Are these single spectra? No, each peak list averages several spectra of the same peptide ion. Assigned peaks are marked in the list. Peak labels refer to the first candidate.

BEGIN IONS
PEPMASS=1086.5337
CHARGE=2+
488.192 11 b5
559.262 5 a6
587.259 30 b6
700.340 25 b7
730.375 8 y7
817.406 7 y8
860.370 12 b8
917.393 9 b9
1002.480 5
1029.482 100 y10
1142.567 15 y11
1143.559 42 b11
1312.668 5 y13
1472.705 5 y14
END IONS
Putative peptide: DTAEAVIC[Carbamidomethyl]GLIPDSPQATASR
Confidence: strong
Also possible: none close
Formula: C90H150N26O34S
Backbone bonds with an ion: 9 of 20
Residues whose order the peaks leave open: D1-A5, P12-D13, P15-R21

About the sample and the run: The sample originates from Zea mays. Peptide fragmentation: CID.